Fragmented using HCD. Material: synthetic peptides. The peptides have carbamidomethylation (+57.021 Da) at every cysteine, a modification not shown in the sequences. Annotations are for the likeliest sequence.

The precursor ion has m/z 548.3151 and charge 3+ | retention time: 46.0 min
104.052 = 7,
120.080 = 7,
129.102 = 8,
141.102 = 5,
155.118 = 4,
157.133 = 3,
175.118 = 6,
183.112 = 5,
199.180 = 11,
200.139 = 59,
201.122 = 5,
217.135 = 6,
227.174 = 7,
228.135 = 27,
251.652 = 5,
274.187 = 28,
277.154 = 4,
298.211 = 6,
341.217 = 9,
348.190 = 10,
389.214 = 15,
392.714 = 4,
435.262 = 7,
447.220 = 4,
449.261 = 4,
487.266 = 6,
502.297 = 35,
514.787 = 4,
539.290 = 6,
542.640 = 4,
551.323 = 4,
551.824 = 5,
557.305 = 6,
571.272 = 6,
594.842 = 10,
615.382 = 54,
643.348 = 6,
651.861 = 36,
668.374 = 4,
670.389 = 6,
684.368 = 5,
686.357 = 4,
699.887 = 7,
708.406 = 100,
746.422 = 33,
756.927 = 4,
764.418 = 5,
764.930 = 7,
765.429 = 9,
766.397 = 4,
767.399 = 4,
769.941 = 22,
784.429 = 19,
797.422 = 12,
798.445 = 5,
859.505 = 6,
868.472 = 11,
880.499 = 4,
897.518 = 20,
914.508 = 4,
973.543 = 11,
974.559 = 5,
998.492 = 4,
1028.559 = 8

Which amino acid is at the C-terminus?
R, that is, arginine.

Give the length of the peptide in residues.
It contains 14 residues.

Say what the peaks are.
175.118 y1 +R, 274.187 y2 +V, 389.214 y3 +D, 502.297 y4 +I, 251.652 y4++, 615.382 y5 +L, 746.422 y6 +M, 859.505 y7 +I, 973.543 y8 +N, 551.323 y9++ +K, 594.842 y10++ +S, 651.861 y11++ +N, 708.406 y12++ +L, 228.135 b2 +NL, 341.217 b3 +L, 670.389 b6 +NSK, 784.429 b7 +N, 392.714 b7++, 897.518 b8 +I, 449.261 b8++, 1028.559 b9 +M, 514.787 b9++, 643.348 y11-NH3++, 699.887 y12-NH3++, 767.399 b7-NH3, 880.499 b8-NH3, 200.139 a2, 542.640 precursor-NH3+++, 199.180 internal-LL-CO, 227.174 internal-LL, 487.266 internal-KNIM, 104.052 immonium M, 551.824 y9++ 13C

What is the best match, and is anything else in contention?
NLLNSKNIMLIDVR
Assignment confidence: confident

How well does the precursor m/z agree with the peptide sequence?
Error -0.1 ppm vs. calculated m/z 548.3151.

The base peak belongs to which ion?
The peak at m/z 708.406 belongs to y12++, i.e. the last 12 residues (LNSKNIMLIDVR), charge 2+.